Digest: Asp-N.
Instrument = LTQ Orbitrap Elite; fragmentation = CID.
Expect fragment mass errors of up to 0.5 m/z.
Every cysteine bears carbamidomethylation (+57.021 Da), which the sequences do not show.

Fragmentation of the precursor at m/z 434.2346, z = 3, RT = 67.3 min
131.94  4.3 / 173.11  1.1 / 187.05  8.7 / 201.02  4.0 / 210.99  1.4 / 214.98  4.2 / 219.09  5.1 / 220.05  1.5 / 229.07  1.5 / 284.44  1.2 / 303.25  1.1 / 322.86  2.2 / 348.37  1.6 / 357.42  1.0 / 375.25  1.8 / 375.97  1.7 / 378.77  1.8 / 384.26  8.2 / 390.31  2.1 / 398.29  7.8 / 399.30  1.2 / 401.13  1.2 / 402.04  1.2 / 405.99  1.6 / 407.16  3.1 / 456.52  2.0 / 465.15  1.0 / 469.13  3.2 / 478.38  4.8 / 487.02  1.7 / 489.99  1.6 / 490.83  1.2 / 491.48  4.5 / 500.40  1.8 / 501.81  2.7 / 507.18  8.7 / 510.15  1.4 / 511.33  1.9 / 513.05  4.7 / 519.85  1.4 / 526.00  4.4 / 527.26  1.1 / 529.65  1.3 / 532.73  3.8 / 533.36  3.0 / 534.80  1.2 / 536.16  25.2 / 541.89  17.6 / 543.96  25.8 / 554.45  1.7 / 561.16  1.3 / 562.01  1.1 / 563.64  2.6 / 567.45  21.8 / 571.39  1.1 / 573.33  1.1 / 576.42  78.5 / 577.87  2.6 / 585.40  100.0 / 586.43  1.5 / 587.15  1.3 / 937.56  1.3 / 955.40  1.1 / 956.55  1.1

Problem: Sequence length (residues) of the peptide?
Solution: Peptide length = 12 residues.

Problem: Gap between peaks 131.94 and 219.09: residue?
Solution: They sit 87.15 apart, and that matches serine (S) (residue mass 87.03).

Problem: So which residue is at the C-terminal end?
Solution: Leucine or isoleucine (L/I)

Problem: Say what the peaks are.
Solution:
mz,ion
131.94,y1
219.09,y2
543.96,y10^2
214.98,b2
491.48,b9^2
541.89,b10^2
585.40,b11^2
507.18,y9-NH3^2
532.73,b10-H2O^2
576.42,b11-H2O^2
187.05,a2
469.13,a5

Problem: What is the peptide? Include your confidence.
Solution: DVGKPYHIATSL (0.99)